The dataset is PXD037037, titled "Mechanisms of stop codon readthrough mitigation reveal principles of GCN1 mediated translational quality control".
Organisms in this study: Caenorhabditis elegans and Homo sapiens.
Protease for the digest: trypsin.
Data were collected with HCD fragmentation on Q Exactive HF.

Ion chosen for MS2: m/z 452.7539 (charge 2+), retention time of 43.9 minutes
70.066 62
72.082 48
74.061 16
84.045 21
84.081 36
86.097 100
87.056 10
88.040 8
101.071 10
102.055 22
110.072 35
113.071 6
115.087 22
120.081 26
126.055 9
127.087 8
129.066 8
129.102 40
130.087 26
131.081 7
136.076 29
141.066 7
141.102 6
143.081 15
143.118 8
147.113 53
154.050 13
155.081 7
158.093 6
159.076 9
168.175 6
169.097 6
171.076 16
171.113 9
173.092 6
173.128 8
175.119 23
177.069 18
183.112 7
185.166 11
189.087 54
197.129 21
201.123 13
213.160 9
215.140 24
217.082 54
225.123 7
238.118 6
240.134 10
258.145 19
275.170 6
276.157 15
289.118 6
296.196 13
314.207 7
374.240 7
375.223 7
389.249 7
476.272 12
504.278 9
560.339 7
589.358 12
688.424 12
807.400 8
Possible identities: {"SEVLTVEK": "99%"}
Formula: C39H69N9O15; Calculated monoisotopic mass: 903.4913 Da; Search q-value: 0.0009; Taxon: Caenorhabditis elegans; Order not fixed by the main ion series: S1-E2
Peak assignments:
mz,ion
147.113,y1
276.157,y2
375.223,y3
476.272,y4
589.358,y5
688.424,y6
217.082,b2
129.102,y1-H2O
130.087,y1-NH3
258.145,y2-H2O
189.087,a2
296.196,int VLT-H2O
314.207,int VLT
72.082,immonium V
74.061,immonium T
84.045,immonium E-H2O
84.081,immonium K-NH3
86.097,immonium L/I
102.055,immonium E